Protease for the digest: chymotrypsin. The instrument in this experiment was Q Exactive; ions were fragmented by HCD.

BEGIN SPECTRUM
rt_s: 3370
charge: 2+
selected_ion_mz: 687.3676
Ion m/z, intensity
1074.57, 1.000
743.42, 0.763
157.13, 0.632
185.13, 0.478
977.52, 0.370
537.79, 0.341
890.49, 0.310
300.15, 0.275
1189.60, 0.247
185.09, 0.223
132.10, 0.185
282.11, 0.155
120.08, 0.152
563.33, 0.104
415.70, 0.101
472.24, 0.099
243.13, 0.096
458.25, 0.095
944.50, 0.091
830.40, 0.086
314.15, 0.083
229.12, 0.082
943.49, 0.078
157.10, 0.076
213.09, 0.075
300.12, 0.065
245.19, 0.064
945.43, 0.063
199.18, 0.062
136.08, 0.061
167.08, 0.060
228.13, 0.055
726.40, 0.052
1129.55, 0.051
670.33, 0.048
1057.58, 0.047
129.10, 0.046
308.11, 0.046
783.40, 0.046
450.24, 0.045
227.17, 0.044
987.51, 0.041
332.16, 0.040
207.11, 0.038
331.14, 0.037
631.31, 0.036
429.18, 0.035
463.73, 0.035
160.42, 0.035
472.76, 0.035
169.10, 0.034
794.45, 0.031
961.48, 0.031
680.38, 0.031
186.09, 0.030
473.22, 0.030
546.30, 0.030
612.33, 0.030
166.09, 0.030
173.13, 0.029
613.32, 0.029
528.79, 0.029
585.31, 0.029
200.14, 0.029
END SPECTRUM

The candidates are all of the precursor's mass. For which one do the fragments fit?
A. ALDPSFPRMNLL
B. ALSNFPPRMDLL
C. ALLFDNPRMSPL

Chosen: A (ALDPSFPRMNLL). Matched b and y ions per candidate: 12 for A, 5 for B and 3 for C.

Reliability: 0.99
Peak assignments: 120.08 (imm F); 132.10 (y1); 157.10 (internal PS-CO); 157.13 (a2); 167.08 (internal PS-H2O); 185.09 (internal PS); 185.13 (b2); 200.14 (internal NL-CO); 213.09 (internal DP); 227.17 (y2-H2O); 228.13 (internal NL); 229.12 (internal LD); 245.19 (y2); 282.11 (internal DPS-H2O); 300.12 (internal DPS); 300.15 (b3); 314.15 (internal PSF-H2O); 332.16 (internal PSF); 528.79 (y9-H2O^2); 537.79 (y9^2); 585.31 (internal PSFPR); 612.33 (internal PRMNL); 631.31 (b6); 726.40 (y6-NH3); 743.42 (y6); 890.49 (y7); 977.52 (y8); 1074.57 (y9); 1129.55 (b10); 1189.60 (y10)